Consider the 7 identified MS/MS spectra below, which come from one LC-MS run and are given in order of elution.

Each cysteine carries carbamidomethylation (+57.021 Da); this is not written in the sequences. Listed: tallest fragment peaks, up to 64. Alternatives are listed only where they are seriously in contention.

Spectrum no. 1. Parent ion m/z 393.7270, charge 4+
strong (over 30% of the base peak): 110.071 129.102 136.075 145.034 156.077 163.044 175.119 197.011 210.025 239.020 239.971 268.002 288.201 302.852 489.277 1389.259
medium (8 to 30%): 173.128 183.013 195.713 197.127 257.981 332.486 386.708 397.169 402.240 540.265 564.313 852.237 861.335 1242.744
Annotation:
ion	m/z
y1 +R	175.119
y2 +L	288.201
y3 +N	402.240
y4 +S	489.277
Rank 1: KSKPLSLNTNSNLR 0.90
Theoretical neutral mass: 1570.8791 Da | Cleavages seen: 4 of 13

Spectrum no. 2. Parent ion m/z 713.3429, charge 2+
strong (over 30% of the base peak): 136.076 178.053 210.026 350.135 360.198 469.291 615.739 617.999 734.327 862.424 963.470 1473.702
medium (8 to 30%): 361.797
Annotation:
ion	m/z
y3 +ANR	360.198
y6 +MNE	734.327
y7 +K	862.424
y8 +T	963.470
b3 +DAY	350.135
imm. Y	136.076
Rank 1: DAYLTKMNEANR 0.90
Theoretical neutral mass: 1424.6718 Da | Cleavages seen: 5 of 11

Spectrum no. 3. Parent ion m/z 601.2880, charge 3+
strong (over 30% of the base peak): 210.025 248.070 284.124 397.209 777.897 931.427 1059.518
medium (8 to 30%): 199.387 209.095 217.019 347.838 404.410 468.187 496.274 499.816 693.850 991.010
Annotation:
ion	m/z
y8	931.427
y9 +K	1059.518
y12^2 +DLV	693.850
y14^2 +PA	777.897
b2 +SC	248.070
int(PAD)	284.124
int(PADL)	397.209
int(PADLV)	496.274
Rank 1: SCPADLVKQNEANAER 0.90
Theoretical neutral mass: 1800.8425 Da | Cleavages seen: 4 of 15

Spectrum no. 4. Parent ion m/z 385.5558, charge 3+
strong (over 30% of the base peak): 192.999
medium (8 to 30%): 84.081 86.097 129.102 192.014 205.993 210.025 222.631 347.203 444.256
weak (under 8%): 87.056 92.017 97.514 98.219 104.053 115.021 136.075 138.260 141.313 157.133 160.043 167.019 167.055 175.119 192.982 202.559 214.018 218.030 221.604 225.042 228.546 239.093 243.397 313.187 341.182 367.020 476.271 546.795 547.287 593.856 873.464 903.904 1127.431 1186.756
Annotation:
ion	m/z
y1 +R	175.119
y3 +TA	347.203
y4 +P	444.256
y4^2	222.631
a2	157.133
imm. L/I	86.097
Rank 1: ALPSGVVSPTAR 0.90
Theoretical neutral mass: 1153.6455 Da | Cleavages seen: 3 of 11

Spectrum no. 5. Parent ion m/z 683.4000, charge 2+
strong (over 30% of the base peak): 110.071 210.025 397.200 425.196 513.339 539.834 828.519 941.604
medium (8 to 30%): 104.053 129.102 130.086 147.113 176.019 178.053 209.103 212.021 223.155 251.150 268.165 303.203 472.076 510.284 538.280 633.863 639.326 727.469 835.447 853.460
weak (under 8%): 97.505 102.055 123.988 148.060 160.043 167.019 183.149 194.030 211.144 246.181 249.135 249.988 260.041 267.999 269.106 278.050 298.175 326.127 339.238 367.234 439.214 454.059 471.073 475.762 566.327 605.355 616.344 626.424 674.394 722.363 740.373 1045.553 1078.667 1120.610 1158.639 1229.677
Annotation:
ion	m/z
y1 +K	147.113
y2 +V	246.181
y3 +G	303.203
y5 +PI	513.339
y6 +I	626.424
y7 +T	727.469
y8 +T	828.519
y9 +I	941.604
y10 +H	1078.667
y10^2	539.834
y11^2 +M	605.355
y12^2 +G	633.863
b4	425.196
b5 +I	538.280
b6 +T	639.326
b7 +T	740.373
b8 +I	853.460
b9^2 +P	475.762
b11 +IG	1120.610
y1-NH3	130.086
b7-H2O	722.363
b8-H2O	835.447
a2	129.102
a4	397.200
a5	510.284
prec-H2O^2	674.394
int(IP-CO)	183.149
int(IP)	211.144
int(HI-CO)	223.155
int(HI)	251.150
int(PIG)	268.165
int(MH)	269.106
int(GMH)	326.127
int(PIGV)	367.234
int(GMHI)	439.214
imm. M	104.053
imm. H	110.071
Rank 1: VGMHITTIPIGVK 0.99
Theoretical neutral mass: 1364.7850 Da | Cleavages seen: 12 of 12

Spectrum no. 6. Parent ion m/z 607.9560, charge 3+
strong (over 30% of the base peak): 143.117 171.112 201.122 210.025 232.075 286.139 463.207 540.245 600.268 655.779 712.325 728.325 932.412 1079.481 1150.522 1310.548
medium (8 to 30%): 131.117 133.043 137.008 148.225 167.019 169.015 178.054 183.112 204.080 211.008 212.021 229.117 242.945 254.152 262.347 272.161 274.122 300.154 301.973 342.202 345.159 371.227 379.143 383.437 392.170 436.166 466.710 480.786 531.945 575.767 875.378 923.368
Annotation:
ion	m/z
y3 +GCR	392.170
y4 +A	463.207
y5 +H	600.268
y6 +Q	728.325
y8 +GF	932.412
y8^2	466.710
y9 +F	1079.481
y9^2	540.245
y10 +A	1150.522
y10^2	575.767
y11 +C	1310.548
y11^2	655.779
y12^2 +L	712.325
b2 +VA	171.112
b3 +D	286.139
a2	143.117
int(DI-CO)	201.122
int(CA-CO)	204.080
int(DI)	229.117
int(CA)	232.075
int(LC)	274.122
int(ADI)	300.154
int(DIL)	342.202
int(LCA)	345.159
int(CAF)	379.143
int(CAFG)	436.166
imm. C(cam)	133.043
Rank 1: VADILCAFGFQHAGCR 0.99
Theoretical neutral mass: 1820.8450 Da | Cleavages seen: 11 of 15

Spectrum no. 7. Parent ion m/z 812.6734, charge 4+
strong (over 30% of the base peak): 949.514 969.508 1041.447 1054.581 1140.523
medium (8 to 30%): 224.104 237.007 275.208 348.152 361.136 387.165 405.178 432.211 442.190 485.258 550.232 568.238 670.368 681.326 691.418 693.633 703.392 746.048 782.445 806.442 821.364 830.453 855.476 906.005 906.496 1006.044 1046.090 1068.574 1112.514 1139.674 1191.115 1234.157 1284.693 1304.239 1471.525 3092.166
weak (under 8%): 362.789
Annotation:
ion	m/z
y2 +KK	275.208
y6	691.418
y7 +D	806.442
y8 +Y	969.508
y8^2	485.258
y9 +V	1068.574
y15^2	855.476
y16^2 +T	906.005
y17^2 +S	949.514
y19^2 +PL	1054.581
y19^3	703.392
b4	405.178
b5 +Y	568.238
b6 +I	681.326
b10	1041.447
b11 +V	1140.523
b4-H2O	387.165
b5-H2O	550.232
int(TSGD)	361.136
Rank 1: YGPSYITSGDVPLSTFGRAPIVYDATMLKK 0.90
Theoretical neutral mass: 3246.6635 Da | Cleavages seen: 13 of 29

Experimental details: The study's record names Leishmania tarentolae and Trypanosoma cruzi cruzi. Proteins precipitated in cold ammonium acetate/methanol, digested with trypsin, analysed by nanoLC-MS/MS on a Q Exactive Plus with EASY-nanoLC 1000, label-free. Digestion protease: trypsin.